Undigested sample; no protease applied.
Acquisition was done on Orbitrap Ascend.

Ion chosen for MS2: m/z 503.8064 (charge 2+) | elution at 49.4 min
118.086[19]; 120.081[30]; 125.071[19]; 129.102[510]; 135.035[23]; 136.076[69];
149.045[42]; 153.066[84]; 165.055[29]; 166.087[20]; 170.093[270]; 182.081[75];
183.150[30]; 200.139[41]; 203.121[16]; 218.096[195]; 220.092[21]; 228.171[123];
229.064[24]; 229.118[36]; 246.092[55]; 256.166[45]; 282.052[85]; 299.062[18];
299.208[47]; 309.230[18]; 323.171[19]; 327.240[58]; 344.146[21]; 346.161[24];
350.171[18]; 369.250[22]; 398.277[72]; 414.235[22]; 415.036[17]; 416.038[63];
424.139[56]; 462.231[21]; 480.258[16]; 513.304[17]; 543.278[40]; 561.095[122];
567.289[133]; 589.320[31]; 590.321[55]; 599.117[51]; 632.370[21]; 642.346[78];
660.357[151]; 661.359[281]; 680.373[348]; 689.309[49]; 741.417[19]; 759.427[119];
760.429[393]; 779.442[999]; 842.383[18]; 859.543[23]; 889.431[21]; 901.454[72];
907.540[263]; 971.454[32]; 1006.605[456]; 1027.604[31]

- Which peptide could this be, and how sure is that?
  VKVLSRASF
Confidence: 99%

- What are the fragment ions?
  120.081: immonium F, 166.087: y(1), 228.171: b(2), 309.230: b(3)-H2O, 327.240: b(3), 480.258: y(4), 567.289: y(5), 680.373: y(6), 779.442: y(7), 907.540: y(8), 1006.605: parent

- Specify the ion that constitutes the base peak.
  The ion y(7) gives the peak at m/z 779.442; it corresponds to the last 7 residues (VLSRASF), charge 1+.

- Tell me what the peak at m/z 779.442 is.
  What appears at m/z 779.442 is y(7), namely the last 7 residues (VLSRASF), charge 1+.

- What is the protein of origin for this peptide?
  Sesquipedalian-2 (PHETA2, Q6ICB4), residues 113 to 121.

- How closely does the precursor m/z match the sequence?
  Compared with the calculated m/z (503.8058), the error amounts to +1.1 ppm.